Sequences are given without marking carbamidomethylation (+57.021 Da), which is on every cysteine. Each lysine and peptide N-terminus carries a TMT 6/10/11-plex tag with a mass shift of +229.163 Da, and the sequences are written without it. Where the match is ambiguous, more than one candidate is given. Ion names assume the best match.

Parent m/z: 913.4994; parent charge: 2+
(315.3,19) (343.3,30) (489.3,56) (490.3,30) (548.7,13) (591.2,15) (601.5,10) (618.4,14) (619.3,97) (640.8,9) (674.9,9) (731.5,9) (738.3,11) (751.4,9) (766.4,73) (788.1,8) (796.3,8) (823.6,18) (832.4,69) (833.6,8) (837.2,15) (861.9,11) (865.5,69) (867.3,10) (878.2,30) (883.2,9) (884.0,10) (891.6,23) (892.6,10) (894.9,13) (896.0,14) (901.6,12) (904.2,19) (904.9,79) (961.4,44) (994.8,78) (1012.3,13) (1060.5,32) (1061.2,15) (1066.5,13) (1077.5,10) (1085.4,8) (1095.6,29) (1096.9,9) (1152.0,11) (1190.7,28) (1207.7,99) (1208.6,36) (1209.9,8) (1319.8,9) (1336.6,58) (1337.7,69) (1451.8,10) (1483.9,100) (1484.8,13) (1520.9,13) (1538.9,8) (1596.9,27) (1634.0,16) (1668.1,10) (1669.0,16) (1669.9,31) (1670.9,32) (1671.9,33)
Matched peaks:
a1: 315.3
b1: 343.3
y4: 489.3
b2: 490.3
b3-H2O: 601.5
y5: 618.4
b3: 619.3
a4: 738.3
b4: 766.4
y7: 832.4
y7+i: 833.6
b5: 865.5
parent-H2O^2: 904.9
y8: 961.4
y9: 1060.5
b7-H2O: 1077.5
b7: 1095.6
b8-H2O: 1190.7
y10: 1207.7
b9-H2O: 1319.8
y11: 1336.6
b9: 1337.7
b10: 1451.8
y12: 1483.9
y12+i: 1484.8
Candidate: LFEFVETLENSIR (confident)
Elemental formula: C81[13C]4H133N18[15N]O25 | Calculated monoisotopic mass: 1824.9825 Da | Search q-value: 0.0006 | Neutral mass: 1824.984 Da

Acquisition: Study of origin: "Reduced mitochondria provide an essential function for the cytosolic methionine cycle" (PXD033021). The sample was obtained from Paratrimastix pyriformis. The sample: material: cells; tmt channels: differential centrifugation subcellular fractions (LOPIT). Proteins were subjected to digestion with trypsin. Spectra were acquired by CID fragmentation; the instrument was Orbitrap Fusion. Fragment masses are of low resolution, good to about 0.5 m/z.